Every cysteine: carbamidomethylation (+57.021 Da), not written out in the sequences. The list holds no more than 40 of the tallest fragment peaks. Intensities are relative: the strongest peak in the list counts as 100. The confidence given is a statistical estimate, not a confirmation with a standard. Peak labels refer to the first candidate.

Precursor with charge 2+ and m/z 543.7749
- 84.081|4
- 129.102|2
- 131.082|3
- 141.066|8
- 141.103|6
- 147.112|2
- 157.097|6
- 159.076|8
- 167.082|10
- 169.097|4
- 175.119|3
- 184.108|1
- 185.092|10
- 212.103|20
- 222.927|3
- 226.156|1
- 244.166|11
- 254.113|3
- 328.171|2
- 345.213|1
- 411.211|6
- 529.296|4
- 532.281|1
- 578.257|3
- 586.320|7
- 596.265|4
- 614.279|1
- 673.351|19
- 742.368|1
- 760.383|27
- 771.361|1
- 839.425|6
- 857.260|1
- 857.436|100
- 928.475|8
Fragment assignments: 147.11 [y1] | 244.17 [y2] | 345.21 [y3] | 529.30 [y5] | 586.32 [y6] | 673.35 [y7] | 760.38 [y8] | 857.44 [y9] | 928.48 [y10] | 159.08 [b2] | 129.10 [y1-H2O] | 226.16 [y2-H2O] | 328.17 [y7-H2O^2+] | 742.37 [y8-H2O] | 839.43 [y9-H2O] | 141.07 [b2-H2O] | 212.10 [b3-H2O] | 131.08 [a2] | 141.10 [int(AP-CO)] | 157.10 [int(PS-CO)] | 167.08 [int(PS-H2O)] | 169.10 [int(AP)] | 185.09 [int(PS)] | 84.08 [immonium K-NH3]
ID: ASAPSSGPSTPK
ID confidence: 99%
Elemental formula: C45H75N13O18; Calculated mass: 1085.5353 Da; Bonds covered: 9 of 11; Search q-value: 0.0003; Order not fixed by the main ion series: A1-S2, P8-S9

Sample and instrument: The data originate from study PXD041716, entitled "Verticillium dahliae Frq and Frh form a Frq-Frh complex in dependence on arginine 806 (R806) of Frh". Species of origin: Verticillium dahliae JR2. The sample: strain: JR2; material: mycelium; medium: simulated xylem medium; time: 2 days; extract: GFP pull-down eluate. The peptides result from digestion with trypsin. Instrument for these spectra: Q Exactive HF. Peaks come from MaxQuant's processed lists, in which most multiply charged fragments are given as 1+.